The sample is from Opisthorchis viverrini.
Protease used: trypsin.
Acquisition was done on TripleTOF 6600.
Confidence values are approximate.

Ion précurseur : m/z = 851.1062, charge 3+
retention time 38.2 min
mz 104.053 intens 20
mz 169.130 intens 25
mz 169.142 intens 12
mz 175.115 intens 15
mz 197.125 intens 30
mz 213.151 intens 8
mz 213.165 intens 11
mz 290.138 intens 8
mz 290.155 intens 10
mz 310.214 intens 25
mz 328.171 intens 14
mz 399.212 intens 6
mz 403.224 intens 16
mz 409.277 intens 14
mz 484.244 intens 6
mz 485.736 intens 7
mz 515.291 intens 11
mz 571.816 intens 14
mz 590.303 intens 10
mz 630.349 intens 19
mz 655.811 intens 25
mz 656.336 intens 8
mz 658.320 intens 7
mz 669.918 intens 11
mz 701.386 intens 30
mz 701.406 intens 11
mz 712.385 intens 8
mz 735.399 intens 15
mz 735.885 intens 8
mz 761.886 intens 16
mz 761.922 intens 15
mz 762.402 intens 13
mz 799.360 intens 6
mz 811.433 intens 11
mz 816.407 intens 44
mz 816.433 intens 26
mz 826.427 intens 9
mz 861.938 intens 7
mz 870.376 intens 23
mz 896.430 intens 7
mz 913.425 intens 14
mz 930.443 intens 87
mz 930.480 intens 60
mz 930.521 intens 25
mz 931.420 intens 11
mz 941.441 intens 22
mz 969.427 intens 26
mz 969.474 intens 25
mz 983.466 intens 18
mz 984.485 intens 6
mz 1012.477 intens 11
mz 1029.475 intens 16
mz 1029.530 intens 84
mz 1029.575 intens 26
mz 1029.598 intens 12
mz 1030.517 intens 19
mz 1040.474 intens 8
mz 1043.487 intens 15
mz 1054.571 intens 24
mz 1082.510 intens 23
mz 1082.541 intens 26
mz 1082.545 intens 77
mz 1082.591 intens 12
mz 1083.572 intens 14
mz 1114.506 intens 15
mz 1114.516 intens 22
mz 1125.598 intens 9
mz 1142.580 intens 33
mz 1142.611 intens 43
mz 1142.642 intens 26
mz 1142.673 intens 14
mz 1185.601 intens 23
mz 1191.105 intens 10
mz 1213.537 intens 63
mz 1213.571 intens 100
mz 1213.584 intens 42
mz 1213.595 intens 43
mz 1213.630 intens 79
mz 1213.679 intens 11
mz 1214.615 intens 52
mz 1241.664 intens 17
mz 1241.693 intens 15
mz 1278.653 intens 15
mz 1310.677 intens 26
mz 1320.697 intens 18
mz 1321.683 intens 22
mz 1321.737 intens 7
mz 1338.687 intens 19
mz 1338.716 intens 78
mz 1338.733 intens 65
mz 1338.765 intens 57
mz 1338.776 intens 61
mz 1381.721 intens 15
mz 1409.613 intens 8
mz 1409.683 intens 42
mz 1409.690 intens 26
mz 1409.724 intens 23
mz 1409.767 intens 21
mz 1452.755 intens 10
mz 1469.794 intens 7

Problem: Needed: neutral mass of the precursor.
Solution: From (m/z − 1.00728) × 3 we get 2550.297 Da.

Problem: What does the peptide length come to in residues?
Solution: Length: 23 residues.

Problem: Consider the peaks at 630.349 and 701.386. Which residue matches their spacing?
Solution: Difference 71.037, in line with alanine (A) (residue mass 71.037).

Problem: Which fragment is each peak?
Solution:
| m/z | ion |
|---|---|
| 104.053 | imm M |
| 310.214 | internal PVL |
| 328.171 | internal MPV |
| 403.224 | y3 |
| 409.277 | internal PVLV |
| 571.816 | y10²⁺ |
| 630.349 | y5 |
| 655.811 | b12²⁺ |
| 658.320 | b6 |
| 701.386 | y6 |
| 735.399 | y13²⁺ |
| 761.886 | b14²⁺ |
| 811.433 | b15²⁺ |
| 816.433 | y7 |
| 913.425 | y8-NH3 |
| 930.480 | y8 |
| 969.474 | b9 |
| 1029.530 | y9 |
| 1082.545 | b10 |
| 1125.598 | y10-NH3 |
| 1142.611 | y10 |
| 1191.105 | y21²⁺ |
| 1213.584 | b11 |
| 1241.693 | y11 |
| 1321.737 | y12-NH3 |
| 1338.733 | y12 |
| 1409.724 | b13 |
| 1452.755 | y13-NH3 |
| 1469.794 | y13 |

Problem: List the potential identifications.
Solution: VASEDRPDVLMPVLVNDANLLDR
Reliability: 0.99

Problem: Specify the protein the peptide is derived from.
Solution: Urocanate hydratase (X801_01014, A0A1S8X8S9), residues 671 to 693.